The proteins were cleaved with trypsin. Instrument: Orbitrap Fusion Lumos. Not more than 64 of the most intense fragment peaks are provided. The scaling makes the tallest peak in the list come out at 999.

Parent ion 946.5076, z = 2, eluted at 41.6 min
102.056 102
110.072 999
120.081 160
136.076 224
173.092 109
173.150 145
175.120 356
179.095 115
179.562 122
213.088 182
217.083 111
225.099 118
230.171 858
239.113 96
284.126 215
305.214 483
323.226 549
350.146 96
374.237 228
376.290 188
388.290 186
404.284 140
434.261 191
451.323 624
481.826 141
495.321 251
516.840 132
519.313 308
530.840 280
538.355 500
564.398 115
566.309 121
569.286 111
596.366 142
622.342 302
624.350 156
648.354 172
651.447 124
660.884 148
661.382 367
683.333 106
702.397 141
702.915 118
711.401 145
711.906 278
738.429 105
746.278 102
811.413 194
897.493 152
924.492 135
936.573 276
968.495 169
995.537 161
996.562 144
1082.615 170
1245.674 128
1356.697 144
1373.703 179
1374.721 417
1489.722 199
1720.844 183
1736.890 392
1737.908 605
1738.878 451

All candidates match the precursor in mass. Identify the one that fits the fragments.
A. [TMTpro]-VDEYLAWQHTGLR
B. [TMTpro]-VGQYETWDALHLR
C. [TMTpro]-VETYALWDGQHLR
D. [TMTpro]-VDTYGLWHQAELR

Selected: A, [TMTpro]-VDEYLAWQHTGLR. Matched b and y ions: 10 for A, 3 for B, 2 for C and 4 for D.

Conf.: 0.99
Labelled peaks: 175.120 -> y1, 711.401 -> y6, 968.495 -> y8, 1373.703 -> y11, 404.284 -> b1, 519.313 -> b2, 648.354 -> b3, 811.413 -> b4, 924.492 -> b5, 995.537 -> b6, 566.309 -> y5-17, 376.290 -> a1, 102.056 -> immonium E, 110.072 -> immonium H, 136.076 -> immonium Y, 305.214 -> intact tag